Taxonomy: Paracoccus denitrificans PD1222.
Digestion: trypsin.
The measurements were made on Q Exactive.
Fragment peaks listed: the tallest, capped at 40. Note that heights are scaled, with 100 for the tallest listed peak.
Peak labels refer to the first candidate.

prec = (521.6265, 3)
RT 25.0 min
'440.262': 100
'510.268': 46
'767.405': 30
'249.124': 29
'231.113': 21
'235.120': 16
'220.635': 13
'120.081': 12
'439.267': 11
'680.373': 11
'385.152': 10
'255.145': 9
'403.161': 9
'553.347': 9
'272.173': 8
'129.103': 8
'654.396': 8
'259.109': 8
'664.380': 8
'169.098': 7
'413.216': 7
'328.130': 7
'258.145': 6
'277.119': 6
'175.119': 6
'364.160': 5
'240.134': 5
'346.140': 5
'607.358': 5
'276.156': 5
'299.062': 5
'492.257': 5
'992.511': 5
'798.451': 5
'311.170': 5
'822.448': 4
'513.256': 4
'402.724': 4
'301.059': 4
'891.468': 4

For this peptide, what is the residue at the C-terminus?
R = arginine.

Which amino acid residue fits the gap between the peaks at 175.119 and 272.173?
Gap 97.054: proline (P), residue mass 97.053.

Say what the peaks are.
175.12,y1
272.17,y2
440.26,y4
220.64,y4^2
553.35,y5
654.40,y6
798.45,y8
439.27,b5
607.36,b7
664.38,b8
822.45,b10
255.15,y2-17
402.72,b10-18^2
891.47,b11-18
992.51,b12-18
169.10,internal PA
240.13,internal PAA
311.17,internal PAAA

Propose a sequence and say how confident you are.
KPAAAPAGTGSTLPAPR 0.99
Looks chimeric with: EFSGLPHEK (2+, m/z 522.26): y2 276.16, b2 277.12, y3 413.22, y4 510.27, y6 680.37, y7 767.41